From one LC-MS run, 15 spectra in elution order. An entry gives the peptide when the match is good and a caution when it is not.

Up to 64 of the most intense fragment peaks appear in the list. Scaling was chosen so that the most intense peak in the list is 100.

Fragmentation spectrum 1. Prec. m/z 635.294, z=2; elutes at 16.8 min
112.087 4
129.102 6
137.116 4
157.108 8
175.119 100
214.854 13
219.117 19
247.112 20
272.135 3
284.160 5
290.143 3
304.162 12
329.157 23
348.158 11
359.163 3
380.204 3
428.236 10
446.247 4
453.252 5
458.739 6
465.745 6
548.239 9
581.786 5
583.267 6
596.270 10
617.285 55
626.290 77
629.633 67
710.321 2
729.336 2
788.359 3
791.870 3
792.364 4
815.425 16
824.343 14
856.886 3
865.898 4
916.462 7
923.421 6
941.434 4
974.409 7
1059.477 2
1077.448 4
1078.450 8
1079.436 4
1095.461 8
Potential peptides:
- RGDGWHDRDR	0.90
Mods: none
Protein: Nuclear RNA export factor 1 (Nxf1, Q99JX7)
Fragment assignments: y1 = 175.119; parent-H2O++ = 626.290; b3 = 329.157; b7 = 824.343; y3-H2O = 428.236; b9++ = 548.239; y1-H2O = 157.108; b9-NH3 = 1078.450; y7-H2O = 923.421; y7 = 941.434; y3 = 446.247; imm(R-NH3) = 112.087; y2-H2O = 272.135; y2 = 290.143

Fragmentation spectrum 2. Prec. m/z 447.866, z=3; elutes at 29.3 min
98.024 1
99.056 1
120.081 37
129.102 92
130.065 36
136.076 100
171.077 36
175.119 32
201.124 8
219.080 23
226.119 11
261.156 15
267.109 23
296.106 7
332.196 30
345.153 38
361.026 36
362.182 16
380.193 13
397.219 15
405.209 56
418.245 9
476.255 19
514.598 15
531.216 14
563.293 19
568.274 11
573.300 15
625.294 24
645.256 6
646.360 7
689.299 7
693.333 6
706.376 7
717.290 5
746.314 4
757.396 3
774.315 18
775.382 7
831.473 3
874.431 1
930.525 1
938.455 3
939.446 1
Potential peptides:
- DSRDGWGYGSNK	0.90
Mods: none
Protein: Scaffold attachment factor B1 (Safb, D3YXK2)
Fragment assignments: imm(Y) = 136.076; y1-H2O = 129.102; y4 = 405.209; y6 = 625.294; b7 = 774.315; y2 = 261.156; b5 = 531.216; y5 = 568.274; a6 = 689.299; b6 = 717.290

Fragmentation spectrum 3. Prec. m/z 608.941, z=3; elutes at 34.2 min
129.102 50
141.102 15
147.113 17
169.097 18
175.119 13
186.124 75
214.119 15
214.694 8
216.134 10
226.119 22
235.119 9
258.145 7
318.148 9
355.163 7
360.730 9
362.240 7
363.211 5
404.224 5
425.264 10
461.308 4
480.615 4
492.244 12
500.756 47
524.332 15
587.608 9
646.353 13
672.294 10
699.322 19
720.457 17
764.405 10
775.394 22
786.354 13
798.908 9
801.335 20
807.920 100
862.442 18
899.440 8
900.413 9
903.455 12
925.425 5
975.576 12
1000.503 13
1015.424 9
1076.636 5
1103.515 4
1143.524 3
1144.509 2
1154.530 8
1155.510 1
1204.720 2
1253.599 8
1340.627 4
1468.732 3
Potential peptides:
- RQEEEEVDKMM(ox)EQK	0.50
- RQEEEEVDKM(ox)MEQK	0.40
Protein: G protein pathway suppressor 2 (Gps2, Q921N8)
Fragment assignments (first sequence): y1-H2O = 129.102; b6 = 801.335; y1 = 147.113; b5 = 672.294; parent-CH4SO+++ = 587.608; b8 = 1015.424; b7 = 900.413; y2-NH3 = 258.145; b9 = 1143.524

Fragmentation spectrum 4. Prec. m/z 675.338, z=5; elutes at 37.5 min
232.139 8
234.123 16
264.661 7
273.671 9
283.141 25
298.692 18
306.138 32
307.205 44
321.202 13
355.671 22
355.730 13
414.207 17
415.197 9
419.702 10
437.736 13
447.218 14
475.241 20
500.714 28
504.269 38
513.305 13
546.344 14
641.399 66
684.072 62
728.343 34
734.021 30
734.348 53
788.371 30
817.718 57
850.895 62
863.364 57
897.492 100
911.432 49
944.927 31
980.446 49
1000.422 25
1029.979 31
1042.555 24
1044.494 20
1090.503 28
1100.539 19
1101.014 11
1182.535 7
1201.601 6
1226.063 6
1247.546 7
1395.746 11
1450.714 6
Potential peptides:
- KSKSPIPGQSYLGTERPSSVSSVHSEGDYHR	0.60
Fragment assignments: b6 = 641.399; y7 = 863.364; y25+++ = 911.432; y20+++ = 734.021; y21+++ = 788.371; y8++ = 500.714; y8 = 1000.422; internal PGQ = 283.141; y3 = 475.241; b6++ = 321.202; b5++ = 264.661

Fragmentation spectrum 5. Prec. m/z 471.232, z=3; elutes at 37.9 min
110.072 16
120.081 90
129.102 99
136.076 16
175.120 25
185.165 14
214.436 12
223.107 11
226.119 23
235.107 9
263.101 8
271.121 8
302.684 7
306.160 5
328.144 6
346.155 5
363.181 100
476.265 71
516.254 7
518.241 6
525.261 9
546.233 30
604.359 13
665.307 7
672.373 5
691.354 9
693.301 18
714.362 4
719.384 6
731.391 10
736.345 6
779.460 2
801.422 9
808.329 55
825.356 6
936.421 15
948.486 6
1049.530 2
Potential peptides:
- MREEFDKIGMR	0.99
Mods: none
Protein: Cleavage and polyadenylation specificity factor subunit 5 (Nudt21, Q9CQF3)
Fragment assignments: y3 = 363.181; imm(F) = 120.081; y4 = 476.265; b6 = 808.329; b4 = 546.233; y1 = 175.120; b5 = 693.301; b7 = 936.421; y5 = 604.359; internal FD-CO = 235.107; b8++ = 525.261; internal FD = 263.101; b2-NH3 = 271.121; y5++ = 302.684; a5 = 665.307; b8-H2O++ = 516.254; y6 = 719.384; a4 = 518.241; y3-NH3 = 346.155; y2 = 306.160

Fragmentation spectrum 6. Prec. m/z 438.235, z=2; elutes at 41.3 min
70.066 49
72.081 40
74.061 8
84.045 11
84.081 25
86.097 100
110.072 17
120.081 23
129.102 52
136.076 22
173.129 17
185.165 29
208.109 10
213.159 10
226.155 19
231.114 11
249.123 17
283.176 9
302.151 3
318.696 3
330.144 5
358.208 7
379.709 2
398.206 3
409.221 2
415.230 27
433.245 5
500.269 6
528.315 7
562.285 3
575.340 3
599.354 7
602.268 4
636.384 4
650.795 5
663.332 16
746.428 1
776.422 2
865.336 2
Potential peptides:
- EFALGPKN	0.99
Mods: none
Protein: Zinc finger and BTB domain-containing protein 3 (Zbtb3, Q91X45)
Fragment assignments: imm(L/I) = 86.097; imm(P) = 70.066; y4 = 415.230; imm(K-NH3) = 84.081; imm(F) = 120.081; internal PK = 226.155; a2 = 249.123; imm(E-H2O) = 84.045; internal GPK = 283.176; y5 = 528.315; y3 = 358.208; y6 = 599.354; b3-H2O = 330.144; y4-NH3 = 398.206; y7 = 746.428

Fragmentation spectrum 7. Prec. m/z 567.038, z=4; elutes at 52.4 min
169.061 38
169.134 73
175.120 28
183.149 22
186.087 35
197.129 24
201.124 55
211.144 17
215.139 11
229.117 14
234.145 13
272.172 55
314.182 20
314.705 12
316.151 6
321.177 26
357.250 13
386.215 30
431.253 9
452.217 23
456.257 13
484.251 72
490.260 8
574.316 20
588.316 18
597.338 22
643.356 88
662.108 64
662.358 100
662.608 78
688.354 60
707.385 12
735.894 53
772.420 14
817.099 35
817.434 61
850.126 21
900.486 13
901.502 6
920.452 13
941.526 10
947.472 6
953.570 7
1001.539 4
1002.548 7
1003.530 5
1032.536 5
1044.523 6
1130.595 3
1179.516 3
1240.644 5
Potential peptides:
- DISLHSVLHSQTGPVNQMSSK	0.90
Mods: none
Protein: Methylcytosine dioxygenase TET2 (Tet2, Q4JK59)
Fragment assignments: b13++ = 688.354; a2 = 201.124; y3 = 321.177; y4 = 452.217; b2 = 229.117; y2 = 234.145; b9 = 1002.548; b3 = 316.151; y9 = 947.472

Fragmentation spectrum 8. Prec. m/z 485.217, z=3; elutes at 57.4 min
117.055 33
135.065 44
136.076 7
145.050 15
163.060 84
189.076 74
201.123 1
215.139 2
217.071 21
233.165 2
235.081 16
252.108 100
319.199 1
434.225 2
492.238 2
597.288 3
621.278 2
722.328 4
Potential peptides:
- NSSDQSLTEMWR	0.90
Mods: none
Protein: Probable JmjC domain-containing histone demethylation protein 2C (Jmjd1c, Q69ZK6)
Fragment assignments: y5 = 722.328; y3 = 492.238; y4 = 621.278

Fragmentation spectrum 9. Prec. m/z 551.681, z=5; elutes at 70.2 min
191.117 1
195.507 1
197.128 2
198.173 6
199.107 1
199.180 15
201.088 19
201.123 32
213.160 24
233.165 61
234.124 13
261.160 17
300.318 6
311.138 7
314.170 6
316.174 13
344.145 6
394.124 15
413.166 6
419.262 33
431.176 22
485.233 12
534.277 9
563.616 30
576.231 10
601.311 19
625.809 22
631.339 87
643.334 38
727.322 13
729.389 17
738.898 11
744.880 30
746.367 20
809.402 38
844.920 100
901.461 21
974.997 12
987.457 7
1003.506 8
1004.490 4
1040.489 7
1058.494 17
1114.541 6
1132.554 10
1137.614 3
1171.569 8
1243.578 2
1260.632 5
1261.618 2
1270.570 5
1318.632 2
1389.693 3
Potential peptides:
- VLSLDDYFIAEVEKEEKDPDSGKK	0.99
Mods: none
Protein: YLP motif-containing protein 1 (Ylpm1, Q9R0I7)
Fragment assignments: y15++ = 844.920; y6 = 631.339; internal FI-CO = 233.165; y14++ = 809.402; b6 = 643.334; y4 = 419.262; internal LS = 201.123; y15+++ = 563.616; y13++ = 744.880; b2 = 213.160; internal SLDD = 431.176; y16++ = 901.461; y7 = 746.367; y16+++ = 601.311; internal AE = 201.088; internal FI = 261.160; internal DDY = 394.124; y6++ = 316.174; internal PDSGK = 485.233; y17++ = 974.997; y10 = 1132.554; y9 = 1003.506; internal YF = 311.138; y10-H2O = 1114.541; internal IAE = 314.170; internal LDD = 344.145; y11 = 1260.632; y12 = 1389.693

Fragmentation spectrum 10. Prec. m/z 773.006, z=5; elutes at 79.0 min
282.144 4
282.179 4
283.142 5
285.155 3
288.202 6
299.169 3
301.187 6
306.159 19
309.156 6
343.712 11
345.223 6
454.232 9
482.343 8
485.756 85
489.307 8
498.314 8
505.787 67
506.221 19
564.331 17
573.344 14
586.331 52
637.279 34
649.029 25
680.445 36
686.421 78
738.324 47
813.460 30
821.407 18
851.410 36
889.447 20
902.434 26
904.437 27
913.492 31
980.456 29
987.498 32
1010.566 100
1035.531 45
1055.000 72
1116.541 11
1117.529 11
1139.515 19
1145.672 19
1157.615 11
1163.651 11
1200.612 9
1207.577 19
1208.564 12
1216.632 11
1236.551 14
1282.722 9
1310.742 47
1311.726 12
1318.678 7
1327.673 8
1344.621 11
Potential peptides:
- LRIEIEKLQWLHQQELAEMKHNLELTMAEMR	0.90
Mods: none
Protein: Protein kinase C binding protein 1 (Zmynd8, Q80Y82)
Fragment assignments: y6 = 738.324; y7 = 851.410; y5 = 637.279; y8 = 980.456; y15++ = 902.434; b15+++ = 649.029; y2 = 306.159; y10 = 1207.577; y11 = 1344.621; b8-H2O++ = 489.307; b8++ = 498.314

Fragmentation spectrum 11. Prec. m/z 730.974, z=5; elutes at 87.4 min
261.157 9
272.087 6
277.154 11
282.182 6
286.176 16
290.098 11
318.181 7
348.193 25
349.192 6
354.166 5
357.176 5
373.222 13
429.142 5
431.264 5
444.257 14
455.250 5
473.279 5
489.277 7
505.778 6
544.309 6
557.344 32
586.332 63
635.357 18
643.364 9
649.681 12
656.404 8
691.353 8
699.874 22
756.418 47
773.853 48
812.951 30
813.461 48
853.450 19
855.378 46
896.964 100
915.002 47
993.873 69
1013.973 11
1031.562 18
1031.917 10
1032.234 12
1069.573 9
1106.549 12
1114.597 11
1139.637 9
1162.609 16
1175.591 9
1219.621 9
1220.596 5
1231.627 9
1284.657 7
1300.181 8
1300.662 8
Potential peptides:
- SSLSEKGRQEDAEEYLGFILNGLHEEMLSLKK	0.90
Mods: none
Protein: Ubiquitin carboxyl-terminal hydrolase 10 (Usp10, P52479)
Fragment assignments: b14++ = 773.853; y13++ = 756.418; y16++ = 915.002; b15++ = 855.378; y14++ = 812.951; y12++ = 699.874; y9 = 1114.597; b18++ = 1013.973; y12-NH3++ = 691.353; y8++ = 489.277; internal LGF = 318.181; b4-H2O = 357.176; internal LGFI = 431.264

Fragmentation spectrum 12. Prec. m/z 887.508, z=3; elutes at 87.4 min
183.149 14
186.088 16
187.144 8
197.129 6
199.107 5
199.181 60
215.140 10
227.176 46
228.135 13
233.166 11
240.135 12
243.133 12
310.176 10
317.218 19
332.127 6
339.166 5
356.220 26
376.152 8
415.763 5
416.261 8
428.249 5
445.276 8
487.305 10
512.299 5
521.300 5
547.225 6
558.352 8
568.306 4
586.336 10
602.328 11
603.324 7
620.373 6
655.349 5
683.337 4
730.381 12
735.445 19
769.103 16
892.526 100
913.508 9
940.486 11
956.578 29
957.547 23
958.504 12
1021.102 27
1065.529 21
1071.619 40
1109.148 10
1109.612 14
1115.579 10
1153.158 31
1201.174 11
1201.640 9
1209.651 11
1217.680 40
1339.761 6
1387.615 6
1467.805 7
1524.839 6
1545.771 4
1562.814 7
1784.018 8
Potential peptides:
- LLEYTEKPLYQNLRDILLQGLK	0.90
Mods: none
Protein: Serine/threonine-protein kinase VRK1 (Vrk1, Q80X41)
Fragment assignments: y15++ = 892.526; a2 = 199.181; b2 = 227.176; y20++ = 1217.680; y18++ = 1071.619; y19++ = 1153.158; y16++ = 956.578; y17++ = 1021.102; b3 = 356.220; y3 = 317.218; internal QG = 186.088; y19+++ = 769.103; internal NL = 228.135; internal LE = 243.133; b5-H2O = 602.328; b20++ = 1201.174; internal LE-CO = 215.140; y15 = 1784.018; y4 = 445.276; y5 = 558.352; internal QNLR = 512.299; y4-NH3 = 428.249

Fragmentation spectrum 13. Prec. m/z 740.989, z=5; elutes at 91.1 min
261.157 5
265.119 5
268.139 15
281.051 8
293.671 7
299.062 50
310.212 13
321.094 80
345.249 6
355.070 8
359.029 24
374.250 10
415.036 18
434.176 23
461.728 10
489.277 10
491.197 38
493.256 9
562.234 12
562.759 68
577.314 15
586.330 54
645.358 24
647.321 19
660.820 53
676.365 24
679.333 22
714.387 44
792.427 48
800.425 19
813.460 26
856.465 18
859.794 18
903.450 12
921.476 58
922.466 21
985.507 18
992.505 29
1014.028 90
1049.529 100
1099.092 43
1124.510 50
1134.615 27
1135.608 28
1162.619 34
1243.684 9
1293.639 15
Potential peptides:
- (pyro)-QRPQWKDSDPVLAGIGEEIAHFQKELEELKAR	0.90
Mods: cyclisation to pyroglutamate on the N-terminus
Protein: Nuclear pore complex protein Nup214 (Nup214, Q80U93)
Fragment assignments: y17++ = 1014.028; b9++ = 562.759; b11++ = 660.820; b9 = 1124.510; y19++ = 1099.092; y20++ = 1134.615; y17+++ = 676.365; b5 = 679.333; b7 = 922.466; y16++ = 985.507; y23+++ = 859.794; y14++ = 856.465; b2 = 268.139; b23++ = 1293.639; internal PVL = 310.212; y3 = 374.250; b7++ = 461.728; b4 = 493.256; y10 = 1243.684

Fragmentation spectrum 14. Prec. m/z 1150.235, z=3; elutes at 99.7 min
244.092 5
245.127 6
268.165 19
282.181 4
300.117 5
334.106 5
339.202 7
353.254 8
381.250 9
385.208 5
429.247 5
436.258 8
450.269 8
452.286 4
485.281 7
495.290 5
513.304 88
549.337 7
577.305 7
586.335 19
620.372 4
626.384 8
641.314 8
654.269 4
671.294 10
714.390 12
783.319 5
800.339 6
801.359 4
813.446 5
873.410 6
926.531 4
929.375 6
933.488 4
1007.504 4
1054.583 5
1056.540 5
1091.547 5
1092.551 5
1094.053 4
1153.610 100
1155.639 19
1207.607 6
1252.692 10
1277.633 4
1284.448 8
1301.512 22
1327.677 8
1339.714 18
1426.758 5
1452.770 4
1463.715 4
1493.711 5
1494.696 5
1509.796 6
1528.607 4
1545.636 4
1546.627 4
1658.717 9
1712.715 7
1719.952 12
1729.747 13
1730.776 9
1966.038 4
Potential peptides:
- NEAENLEENEEPFIAPLGLSVPSDVELPPTAK	0.99
Mods: none
Protein: Splicing factor, suppressor of white-apricot homolog (Sfswap, Q3USH5)
Fragment assignments: y11 = 1153.610; y5 = 513.304; b11 = 1301.512; internal PLG = 268.165; y13 = 1339.714; b15 = 1729.747; y17 = 1719.952; y12 = 1252.692; b6 = 671.294; b14 = 1658.717; internal PLGL = 381.250; internal PSDVEL = 641.314; y6 = 626.384; b15-NH3 = 1712.715; y11++ = 577.305; internal APLG = 339.202; internal PF = 245.127; b7 = 800.339; y15 = 1509.796; b8 = 929.375; y10 = 1056.540; b7-NH3 = 783.319; y5-H2O = 495.290; b2 = 244.092; internal PFIA = 429.247; internal PSD = 300.117; y14 = 1452.770; b6-NH3 = 654.269; internal IAP = 282.181; b13 13C = 1546.627; b13-NH3 = 1528.607; b13 = 1545.636

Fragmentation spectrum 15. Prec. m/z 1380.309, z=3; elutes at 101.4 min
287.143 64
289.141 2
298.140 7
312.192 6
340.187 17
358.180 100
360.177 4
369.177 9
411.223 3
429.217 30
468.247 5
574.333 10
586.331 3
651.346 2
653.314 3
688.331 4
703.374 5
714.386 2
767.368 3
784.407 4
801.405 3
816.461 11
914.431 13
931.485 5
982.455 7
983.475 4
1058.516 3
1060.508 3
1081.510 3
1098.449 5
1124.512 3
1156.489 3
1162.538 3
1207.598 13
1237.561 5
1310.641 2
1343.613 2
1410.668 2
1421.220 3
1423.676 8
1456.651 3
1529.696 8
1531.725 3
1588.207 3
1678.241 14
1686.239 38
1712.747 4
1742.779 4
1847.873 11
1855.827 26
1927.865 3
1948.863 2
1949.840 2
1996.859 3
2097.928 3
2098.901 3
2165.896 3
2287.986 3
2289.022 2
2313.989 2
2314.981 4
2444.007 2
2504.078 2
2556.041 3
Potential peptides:
- (ac)-MIAAPEIPTDFNLLQESETHFSSDTDFEDIEGKNQK	0.90
Mods: acetylation on the N-terminus
Protein: Cohesin subunit SA-2 (Stag2, O35638)
Fragment assignments: b3 = 358.180; b2 = 287.143; y29++ = 1686.239; b4 = 429.217; y32++ = 1855.827; internal PEI = 340.187; y10 = 1207.598; y7 = 816.461; y5 = 574.333; internal AAPE = 369.177; y26++ = 1529.696; y12 = 1423.676; internal APE = 298.140; internal IPT = 312.192; y8 = 931.485; y6 = 703.374; y30++ = 1742.779; y15 = 1712.747; internal PTDFNL = 688.331; y20 13C = 2314.981; internal APEI = 411.223; y11-NH3++ = 653.314; y9 = 1060.508; b10 = 1081.510; y18 = 2097.928; y17 = 1996.859; y20 = 2313.989

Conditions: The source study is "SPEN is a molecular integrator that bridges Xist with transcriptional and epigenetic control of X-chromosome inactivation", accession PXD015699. The sample under study is from Mus musculus. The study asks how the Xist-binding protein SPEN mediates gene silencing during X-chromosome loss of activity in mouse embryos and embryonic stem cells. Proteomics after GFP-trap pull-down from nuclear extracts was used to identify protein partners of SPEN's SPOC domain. Sample details: material: nuclear extract; extract: GFP-trap immunoprecipitate. Digestion enzyme: trypsin. Setup: Q Exactive HF-X, HCD.